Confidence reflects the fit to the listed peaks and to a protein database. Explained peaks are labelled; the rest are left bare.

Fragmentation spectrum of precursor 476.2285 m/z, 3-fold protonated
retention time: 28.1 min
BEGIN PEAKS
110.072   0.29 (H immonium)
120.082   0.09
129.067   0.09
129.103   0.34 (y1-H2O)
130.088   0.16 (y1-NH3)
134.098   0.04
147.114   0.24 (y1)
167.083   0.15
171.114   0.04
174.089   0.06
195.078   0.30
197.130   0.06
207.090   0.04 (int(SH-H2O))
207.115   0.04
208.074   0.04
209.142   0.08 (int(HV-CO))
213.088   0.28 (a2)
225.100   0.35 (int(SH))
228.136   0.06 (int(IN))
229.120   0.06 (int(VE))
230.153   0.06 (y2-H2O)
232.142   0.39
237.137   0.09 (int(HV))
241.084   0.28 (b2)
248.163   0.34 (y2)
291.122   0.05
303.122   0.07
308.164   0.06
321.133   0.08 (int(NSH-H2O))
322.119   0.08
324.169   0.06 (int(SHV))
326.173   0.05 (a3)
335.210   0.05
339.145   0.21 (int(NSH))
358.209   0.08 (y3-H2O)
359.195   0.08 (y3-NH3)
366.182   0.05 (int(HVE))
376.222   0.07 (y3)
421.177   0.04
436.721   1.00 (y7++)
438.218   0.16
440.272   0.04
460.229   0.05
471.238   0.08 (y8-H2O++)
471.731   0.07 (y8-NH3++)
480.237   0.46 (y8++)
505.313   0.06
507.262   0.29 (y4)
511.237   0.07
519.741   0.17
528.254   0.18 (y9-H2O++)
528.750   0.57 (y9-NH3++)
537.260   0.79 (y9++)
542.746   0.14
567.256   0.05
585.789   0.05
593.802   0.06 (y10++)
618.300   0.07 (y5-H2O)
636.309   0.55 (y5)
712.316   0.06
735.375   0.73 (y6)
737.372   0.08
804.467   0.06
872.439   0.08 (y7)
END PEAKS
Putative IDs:
* [-17.0265]-QEINSHVEMQTK	99%
PTMs: cyclisation to pyroglutamate on the N-terminus; Precursor mass error: +5.5 ppm; Share of listed intensity explained: 76%; Species: Homo sapiens; Neutral mass: 1425.664 Da; Stretches of unproven order: Q1-E2

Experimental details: The material is from Homo sapiens. Digestion of the proteins employed trypsin. Note that fragmentation was by HCD.